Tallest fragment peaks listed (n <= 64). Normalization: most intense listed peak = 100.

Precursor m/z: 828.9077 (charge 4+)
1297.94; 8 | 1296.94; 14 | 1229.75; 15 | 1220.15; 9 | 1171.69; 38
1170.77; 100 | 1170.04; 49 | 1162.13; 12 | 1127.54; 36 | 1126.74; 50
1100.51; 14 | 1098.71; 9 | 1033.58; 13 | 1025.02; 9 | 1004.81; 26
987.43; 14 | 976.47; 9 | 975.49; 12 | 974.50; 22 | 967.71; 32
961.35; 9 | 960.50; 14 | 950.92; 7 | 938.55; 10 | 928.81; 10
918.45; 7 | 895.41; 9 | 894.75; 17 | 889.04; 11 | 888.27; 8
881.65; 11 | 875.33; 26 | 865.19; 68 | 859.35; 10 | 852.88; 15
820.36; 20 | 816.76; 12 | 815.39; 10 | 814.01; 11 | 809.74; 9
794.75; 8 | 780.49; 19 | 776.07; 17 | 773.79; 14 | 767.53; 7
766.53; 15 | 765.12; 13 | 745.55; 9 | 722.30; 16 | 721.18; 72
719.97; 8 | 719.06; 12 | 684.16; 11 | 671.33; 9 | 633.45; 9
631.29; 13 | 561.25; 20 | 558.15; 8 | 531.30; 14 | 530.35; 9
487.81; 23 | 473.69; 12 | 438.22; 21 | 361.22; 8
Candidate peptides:
#1 (tmt)-EAMC(cam)PGVSGEDSSLLLATQVEGQATNLQR plus a sodium ion in place of a proton (+21.982 Da), site not determined, probability 90%
Fragment assignments: 530.35 -> y4+ | 631.29 -> y5+ | 633.45 -> y11++ | 776.07 -> y14++ | 889.04 -> y16++ | 1033.58 -> y19++ | 1126.74 -> y21++ | 1170.04 -> y22++ | 561.25 -> b3+ | 721.18 -> b4+ | 361.22 -> b4++ | 875.33 -> b6+ | 974.50 -> b7+ | 938.55 -> b16++ | 1100.51 -> b9-H2O+ | 1296.94 -> y25++ or b23-H2O++ | 722.30 -> b4+ iso1 | 975.49 -> b7+ iso1

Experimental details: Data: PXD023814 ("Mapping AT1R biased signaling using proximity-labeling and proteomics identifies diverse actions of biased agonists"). Species: Homo sapiens. The sample: material: cells (streptavidin-enriched proximity-labeled proteins); genotype: doxycycline-inducible AT1R-APEX overexpression; extract: biotin-streptavidin enrichment; method: TMT multiplexed labeling, Orbitrap. Digestion enzyme: trypsin. The experiment used CID for fragmentation. Low-resolution MS/MS; allow 0.5 m/z on fragment masses.